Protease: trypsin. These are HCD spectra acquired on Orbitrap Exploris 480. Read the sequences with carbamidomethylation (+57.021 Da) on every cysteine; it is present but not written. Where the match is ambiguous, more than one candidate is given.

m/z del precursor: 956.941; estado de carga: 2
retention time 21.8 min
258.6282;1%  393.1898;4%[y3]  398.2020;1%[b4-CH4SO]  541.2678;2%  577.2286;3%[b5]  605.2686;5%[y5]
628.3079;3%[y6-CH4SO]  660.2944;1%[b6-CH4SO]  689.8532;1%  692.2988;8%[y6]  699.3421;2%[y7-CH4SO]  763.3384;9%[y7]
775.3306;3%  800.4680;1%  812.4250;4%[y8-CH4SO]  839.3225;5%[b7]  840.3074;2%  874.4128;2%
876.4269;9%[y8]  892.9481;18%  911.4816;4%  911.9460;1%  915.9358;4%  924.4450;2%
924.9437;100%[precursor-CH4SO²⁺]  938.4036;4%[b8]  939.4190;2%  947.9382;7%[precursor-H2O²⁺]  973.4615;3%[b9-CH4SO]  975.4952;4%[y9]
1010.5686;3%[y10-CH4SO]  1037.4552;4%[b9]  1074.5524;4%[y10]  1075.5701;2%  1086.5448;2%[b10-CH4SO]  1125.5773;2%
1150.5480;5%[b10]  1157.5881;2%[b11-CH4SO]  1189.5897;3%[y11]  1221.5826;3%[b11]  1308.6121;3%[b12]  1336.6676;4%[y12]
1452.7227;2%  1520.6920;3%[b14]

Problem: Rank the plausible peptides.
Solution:
  KGEM[+15.9949]DFDVVIASPDAM[+15.9949]R | very high, 99%

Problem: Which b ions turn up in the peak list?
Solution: b5, b7, b8, b9, b10, b11, b12 and b14.